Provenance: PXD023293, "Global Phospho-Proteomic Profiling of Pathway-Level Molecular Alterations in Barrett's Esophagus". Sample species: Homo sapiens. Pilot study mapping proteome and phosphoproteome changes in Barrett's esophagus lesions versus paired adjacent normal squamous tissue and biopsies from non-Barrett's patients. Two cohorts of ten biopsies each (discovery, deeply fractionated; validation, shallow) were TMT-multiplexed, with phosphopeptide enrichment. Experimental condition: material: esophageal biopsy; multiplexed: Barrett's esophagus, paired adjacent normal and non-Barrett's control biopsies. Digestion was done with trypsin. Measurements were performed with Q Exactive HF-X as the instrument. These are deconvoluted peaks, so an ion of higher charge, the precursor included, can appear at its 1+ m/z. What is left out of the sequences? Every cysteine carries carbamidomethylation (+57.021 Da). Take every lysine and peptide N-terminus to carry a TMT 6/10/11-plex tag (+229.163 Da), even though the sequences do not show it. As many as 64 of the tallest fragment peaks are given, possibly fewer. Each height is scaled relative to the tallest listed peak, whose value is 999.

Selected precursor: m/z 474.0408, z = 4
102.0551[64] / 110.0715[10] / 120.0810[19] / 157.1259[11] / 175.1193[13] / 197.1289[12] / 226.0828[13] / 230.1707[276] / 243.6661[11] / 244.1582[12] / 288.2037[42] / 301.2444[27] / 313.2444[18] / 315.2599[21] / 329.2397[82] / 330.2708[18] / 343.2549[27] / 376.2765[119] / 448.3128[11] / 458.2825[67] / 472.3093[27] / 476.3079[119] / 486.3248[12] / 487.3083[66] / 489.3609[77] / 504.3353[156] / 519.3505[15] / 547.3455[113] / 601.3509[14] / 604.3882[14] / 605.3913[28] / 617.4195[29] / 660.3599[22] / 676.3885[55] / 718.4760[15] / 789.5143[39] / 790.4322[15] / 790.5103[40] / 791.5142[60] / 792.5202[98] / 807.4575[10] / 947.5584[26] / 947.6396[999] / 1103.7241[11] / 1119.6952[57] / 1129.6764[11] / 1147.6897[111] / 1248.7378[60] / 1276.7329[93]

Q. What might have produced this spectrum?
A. VFAENKEIQK
Certainty: 99%

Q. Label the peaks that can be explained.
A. y1 376.28 | y2 504.34 | y3 617.42 | y5 1103.72 | b1 329.24 | b2 476.31 | b3 547.35 | b4 676.39 | b5 790.43 | b6 1147.69 | b7 1276.73 | y2-H2O 486.32 | y2-NH3 487.31 | y2-NH3^2 244.16 | b6-H2O 1129.68 | a1 301.24 | a2 448.31 | a3 519.35 | a6 1119.70 | a7 1248.74 | internal-ENK 601.35 | immonium E 102.06 | immonium F 120.08 | cleaved tag 230.17

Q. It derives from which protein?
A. Anterior gradient protein 2 homolog (AGR2, O95994), residues 90 to 99.

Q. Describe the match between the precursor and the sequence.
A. The theoretical value, m/z 474.0408, yields a relative error of +0.1 ppm.